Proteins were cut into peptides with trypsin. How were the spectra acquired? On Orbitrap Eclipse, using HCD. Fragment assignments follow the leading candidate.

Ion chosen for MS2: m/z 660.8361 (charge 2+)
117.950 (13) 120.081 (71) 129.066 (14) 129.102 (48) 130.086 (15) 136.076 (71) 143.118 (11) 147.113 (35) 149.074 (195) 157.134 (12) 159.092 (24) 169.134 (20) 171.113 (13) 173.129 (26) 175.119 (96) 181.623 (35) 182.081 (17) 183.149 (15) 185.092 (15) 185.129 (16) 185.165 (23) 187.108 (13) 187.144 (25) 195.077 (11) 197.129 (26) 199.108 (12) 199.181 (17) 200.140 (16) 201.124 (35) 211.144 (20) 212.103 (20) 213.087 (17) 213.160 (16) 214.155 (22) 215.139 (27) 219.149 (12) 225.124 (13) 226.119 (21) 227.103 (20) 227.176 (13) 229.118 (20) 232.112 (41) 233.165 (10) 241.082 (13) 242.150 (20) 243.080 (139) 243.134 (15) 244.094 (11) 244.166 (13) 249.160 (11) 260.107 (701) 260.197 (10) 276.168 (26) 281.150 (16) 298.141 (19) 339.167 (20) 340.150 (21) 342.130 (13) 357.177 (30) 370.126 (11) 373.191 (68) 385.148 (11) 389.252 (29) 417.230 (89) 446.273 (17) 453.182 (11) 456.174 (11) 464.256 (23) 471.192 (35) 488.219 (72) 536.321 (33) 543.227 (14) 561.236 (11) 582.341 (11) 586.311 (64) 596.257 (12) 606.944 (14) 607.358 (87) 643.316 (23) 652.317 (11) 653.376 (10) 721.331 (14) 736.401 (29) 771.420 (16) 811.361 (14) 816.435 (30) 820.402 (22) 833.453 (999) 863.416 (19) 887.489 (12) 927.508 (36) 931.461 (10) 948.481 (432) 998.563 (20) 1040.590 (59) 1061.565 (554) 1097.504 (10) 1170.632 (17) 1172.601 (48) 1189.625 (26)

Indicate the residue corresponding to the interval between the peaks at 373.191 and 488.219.
Taking the difference yields 115.028, in agreement with aspartate (D), residue mass 115.027.

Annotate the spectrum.
175.119 = y1; 276.168 = y2; 389.252 = y3; 536.321 = y4; 607.358 = y5; 736.401 = y6; 833.453 = y7; 417.230 = y7++; 948.481 = y8; 1061.565 = y9; 1189.625 = y10; 260.107 = b2; 373.191 = b3; 488.219 = b4; 816.435 = y7-NH3; 931.461 = y8-NH3; 1172.601 = y10-NH3; 586.311 = y10-H2O++; 243.080 = b2-NH3; 471.192 = b4-NH3; 232.112 = a2; 652.317 = prec-NH3++; 185.092 = int. DP-CO; 187.144 = int. IT-CO; 197.129 = int. IT-H2O; 199.108 = int. PE-CO; 201.124 = int. ID-CO; 213.087 = int. DP; 214.155 = int. QI-CO; 215.139 = int. IT; 227.103 = int. PE; 229.118 = int. ID; 242.150 = int. QI; 298.141 = int. PEA; 342.130 = int. DPE; 357.177 = int. QID; 120.081 = immonium F

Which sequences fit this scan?
MQIDPEAFITR (0.99)

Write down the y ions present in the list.
y1, y2, y3, y4, y5, y6, y7, y8, y9 and y10.

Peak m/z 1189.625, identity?
The ion observed at m/z 1189.625 is y10. It represents the last 10 residues (QIDPEAFITR), charge 1+.

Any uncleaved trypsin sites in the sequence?
There are none.